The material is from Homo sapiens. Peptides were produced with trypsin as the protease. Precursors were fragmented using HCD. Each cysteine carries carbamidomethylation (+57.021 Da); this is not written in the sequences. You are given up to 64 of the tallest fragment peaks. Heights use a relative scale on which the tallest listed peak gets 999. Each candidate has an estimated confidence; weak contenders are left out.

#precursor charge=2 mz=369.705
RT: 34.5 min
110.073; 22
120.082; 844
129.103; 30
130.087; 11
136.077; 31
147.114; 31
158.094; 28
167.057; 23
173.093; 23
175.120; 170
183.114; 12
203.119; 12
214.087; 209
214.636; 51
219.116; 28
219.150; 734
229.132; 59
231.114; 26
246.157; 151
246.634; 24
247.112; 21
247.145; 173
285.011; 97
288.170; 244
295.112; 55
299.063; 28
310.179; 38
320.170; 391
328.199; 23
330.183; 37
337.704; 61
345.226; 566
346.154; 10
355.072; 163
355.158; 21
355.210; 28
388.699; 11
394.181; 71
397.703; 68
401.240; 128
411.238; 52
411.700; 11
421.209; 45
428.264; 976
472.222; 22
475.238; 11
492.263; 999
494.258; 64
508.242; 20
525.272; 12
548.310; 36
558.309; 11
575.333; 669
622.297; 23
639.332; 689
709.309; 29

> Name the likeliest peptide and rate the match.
{"VFM(ox)VAR": 0.99}

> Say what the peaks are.
175.120 (y(1)), 246.157 (y(2)), 345.226 (y(3)), 492.263 (y(4)), 246.634 (y(4)^2), 639.332 (y(5)), 320.170 (y(5)^2), 247.145 (b(2)), 394.181 (b(3)), 158.094 (y(1)-NH3), 328.199 (y(3)-NH3), 428.264 (y(4)-CH4SO), 214.636 (y(4)-CH4SO^2), 575.333 (y(5)-CH4SO), 288.170 (y(5)-CH4SO^2), 229.132 (b(2)-H2O), 330.183 (b(3)-CH4SO), 475.238 (b(4)-H2O), 219.150 (a(2)), 337.704 (precursor-CH4SO^2), 219.116 (int(M(ox)V-CO)), 247.112 (int(M(ox)V)), 295.112 (int(FM(ox))), 120.082 (imm(F))